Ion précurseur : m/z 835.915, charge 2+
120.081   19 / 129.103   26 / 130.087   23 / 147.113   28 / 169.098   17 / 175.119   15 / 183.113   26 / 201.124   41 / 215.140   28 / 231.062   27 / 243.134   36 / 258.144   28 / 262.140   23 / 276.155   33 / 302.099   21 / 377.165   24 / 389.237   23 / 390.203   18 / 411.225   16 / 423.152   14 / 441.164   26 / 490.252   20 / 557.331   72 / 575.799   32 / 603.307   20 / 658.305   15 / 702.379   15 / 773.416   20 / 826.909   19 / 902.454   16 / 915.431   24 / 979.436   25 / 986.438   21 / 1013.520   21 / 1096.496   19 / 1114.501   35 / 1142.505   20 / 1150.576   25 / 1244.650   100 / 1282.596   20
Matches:
1. ELFMHQEAQPAIEK, probability 99%
Formula: C74H115N19O23S
Calculated monoisotopic mass: 1669.8134 Da
Source protein: Small ribosomal subunit protein mS39 (Ptcd3, A1Z9A8)
Residues: 106-119
Peak labels: Imm-F 120.081, y1-H2O 129.103, y1-NH3 130.087, y1 147.113, int. PA 169.098, a2 215.140, b2 243.134, y2-H2O 258.144, y2 276.155, y3 389.237, b3 390.203, int. PAIE 411.225, y5 557.331, y10^2 575.799, b5 658.305, precursor-H2O^2 826.909, b8 986.438, y9 1013.520, b9-H2O 1096.496, b9 1114.501, y10 1150.576, b11 1282.596
Probably co-isolated: EVDDAYDQM[+15.9949]VIDDK, 2+, precursor 836.36. Ions: y2 262.140, y3 377.165, y4 490.252, y8 979.436, y9 1142.505

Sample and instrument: Species: Drosophila melanogaster. The digestion used trypsin. The measurements used Q Exactive HF as the mass spectrometer and HCD for fragmentation.